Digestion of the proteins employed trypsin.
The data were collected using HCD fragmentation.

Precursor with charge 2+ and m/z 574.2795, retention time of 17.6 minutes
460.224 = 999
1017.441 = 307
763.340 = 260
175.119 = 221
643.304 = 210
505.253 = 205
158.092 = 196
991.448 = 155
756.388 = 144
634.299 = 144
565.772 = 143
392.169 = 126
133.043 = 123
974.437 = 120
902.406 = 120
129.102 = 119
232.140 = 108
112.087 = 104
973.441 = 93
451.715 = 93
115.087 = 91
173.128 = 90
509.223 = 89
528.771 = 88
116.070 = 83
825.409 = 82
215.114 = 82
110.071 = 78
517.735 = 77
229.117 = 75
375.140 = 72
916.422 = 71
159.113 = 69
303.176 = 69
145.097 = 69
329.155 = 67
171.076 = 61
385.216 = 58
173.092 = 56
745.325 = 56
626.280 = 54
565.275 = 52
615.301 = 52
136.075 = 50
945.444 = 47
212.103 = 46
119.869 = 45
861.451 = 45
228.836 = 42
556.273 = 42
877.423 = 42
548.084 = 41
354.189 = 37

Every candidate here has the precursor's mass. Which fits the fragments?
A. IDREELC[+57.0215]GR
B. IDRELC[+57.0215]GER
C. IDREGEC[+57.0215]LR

A, which is IDREELC[+57.0215]GR.

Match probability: 99%
Peak annotations:
- y_1, 175.119
- y_2, 232.140
- y_3, 392.169
- y_4, 505.253
- y_5, 634.299
- y_6, 763.340
- y_7++, 460.224
- y_8++, 517.735
- b_2, 229.117
- b_3, 385.216
- b_5, 643.304
- b_6, 756.388
- b_7, 916.422
- b_8, 973.441
- y_1-NH3, 158.092
- y_2-NH3, 215.114
- y_3-NH3, 375.140
- y_6-H2O, 745.325
- y_7-NH3, 902.406
- y_7-NH3++, 451.715
- y_8-NH3, 1017.441
- y_8-NH3++, 509.223
- b_5-NH3, 626.280
- a_8, 945.444
- prec-H2O++, 565.275
- prec-NH3++, 565.772
- immonium R-NH3, 112.087
- immonium C(cam), 133.043